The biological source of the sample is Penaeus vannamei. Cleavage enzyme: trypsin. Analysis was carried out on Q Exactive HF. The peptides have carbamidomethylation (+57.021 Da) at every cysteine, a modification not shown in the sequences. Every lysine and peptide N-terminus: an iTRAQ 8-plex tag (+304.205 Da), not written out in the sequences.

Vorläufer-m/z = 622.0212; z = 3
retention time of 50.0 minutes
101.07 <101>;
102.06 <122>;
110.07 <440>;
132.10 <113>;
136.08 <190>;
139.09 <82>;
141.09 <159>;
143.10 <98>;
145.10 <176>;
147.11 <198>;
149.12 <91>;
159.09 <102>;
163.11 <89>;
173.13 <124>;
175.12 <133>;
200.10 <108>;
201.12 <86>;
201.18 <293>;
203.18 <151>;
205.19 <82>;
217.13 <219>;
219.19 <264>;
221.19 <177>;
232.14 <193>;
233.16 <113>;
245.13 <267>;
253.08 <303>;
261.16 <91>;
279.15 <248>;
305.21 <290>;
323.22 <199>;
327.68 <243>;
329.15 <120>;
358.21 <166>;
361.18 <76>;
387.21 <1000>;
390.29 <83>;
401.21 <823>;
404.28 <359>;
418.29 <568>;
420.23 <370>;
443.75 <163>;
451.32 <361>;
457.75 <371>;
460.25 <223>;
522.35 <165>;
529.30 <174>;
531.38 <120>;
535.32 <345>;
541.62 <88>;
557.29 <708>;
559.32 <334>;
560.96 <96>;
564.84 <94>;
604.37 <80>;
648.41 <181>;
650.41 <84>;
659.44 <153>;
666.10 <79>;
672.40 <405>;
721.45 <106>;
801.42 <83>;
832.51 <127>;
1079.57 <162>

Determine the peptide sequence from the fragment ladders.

The precursor ion (m/z 622.0212, charge 3+) has a neutral mass of 1863.042 Da.

y series, reading in from the C-terminus, initial value water plus a proton (19.018):
y1 175.12: +156.10 = R
y2 232.14: +57.02 = G
y3 361.18: +129.04 = E
y4 460.25: +99.07 = V
y5 559.32: +99.07 = V
y6 672.40: +113.08 = L/I
Between the last y ion and the whole peptide (MH+): 1191.65 = a gap of unknown composition

Reading the b ions from the N-terminus, with a proton (1.007) as the start:
b1 404.28: +403.27 = V with the terminal +304.21
b2 535.32: +131.04 = M
b3 648.41: +113.09 = L/I
b ion 1079.57: +431.16 = a gap of unknown composition

Between the cleavages of b 1079.57 and y 672.40, by the precursor mass: 113.09 = L/I

That gives VML[431.16 Da]LLVVEGR; these steps do not settle the rest. Any L could be I.

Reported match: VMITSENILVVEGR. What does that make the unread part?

431.16 = TSEN (calculated 431.165)
Total: 1863.044 Da calculated, 1863.042 Da from the precursor.

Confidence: secure, 99%
Fragment ions:
* 102.06 = immonium E
* 175.12 = y1
* 232.14 = y2
* 361.18 = y3
* 404.28 = b1
* 460.25 = y4
* 535.32 = b2
* 559.32 = y5
* 648.41 = b3
* 672.40 = y6
* 1079.57 = b7